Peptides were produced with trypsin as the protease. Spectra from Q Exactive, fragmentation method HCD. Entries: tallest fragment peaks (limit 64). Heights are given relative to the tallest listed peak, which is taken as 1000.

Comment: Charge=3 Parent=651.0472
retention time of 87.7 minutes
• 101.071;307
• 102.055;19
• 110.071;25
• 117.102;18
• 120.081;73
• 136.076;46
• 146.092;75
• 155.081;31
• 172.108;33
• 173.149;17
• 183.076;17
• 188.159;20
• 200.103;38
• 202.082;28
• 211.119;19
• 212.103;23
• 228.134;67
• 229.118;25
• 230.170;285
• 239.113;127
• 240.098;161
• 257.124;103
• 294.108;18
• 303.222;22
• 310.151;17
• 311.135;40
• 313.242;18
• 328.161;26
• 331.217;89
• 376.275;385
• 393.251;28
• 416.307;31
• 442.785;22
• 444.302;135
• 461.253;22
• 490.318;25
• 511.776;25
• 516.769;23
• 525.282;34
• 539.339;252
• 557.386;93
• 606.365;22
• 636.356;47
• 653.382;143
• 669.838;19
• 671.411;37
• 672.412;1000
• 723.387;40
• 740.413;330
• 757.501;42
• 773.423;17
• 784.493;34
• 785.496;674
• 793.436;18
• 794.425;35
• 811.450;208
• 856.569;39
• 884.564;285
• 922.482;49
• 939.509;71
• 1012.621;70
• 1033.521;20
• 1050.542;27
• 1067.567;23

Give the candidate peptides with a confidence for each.
(+229.16)-TILDLVQQASNYK(+229.16)
Est. probability: 0.99

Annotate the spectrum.
376.275	y1
539.339	y2
653.382	y3
740.413	y4
811.450	y5
939.509	y6
1067.567	y7
331.217	b1
444.302	b2
557.386	b3
672.412	b4
785.496	b5
884.564	b6
1012.621	b7
636.356	y3-NH3
723.387	y4-NH3
793.436	y5-H2O
794.425	y5-NH3
922.482	y6-NH3
461.253	y6-H2O(2+)
1050.542	y7-NH3
525.282	y7-H2O(2+)
303.222	a1
416.307	a2
757.501	a5
856.569	a6
172.108	int. QA-CO
200.103	int. QA
202.082	int. SN
228.134	int. VQ
229.118	int. LD
257.124	int. QQ
328.161	int. QQA
101.071	Q immonium
136.076	Y immonium
230.170	cleaved tag

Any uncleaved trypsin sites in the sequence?
No site was missed.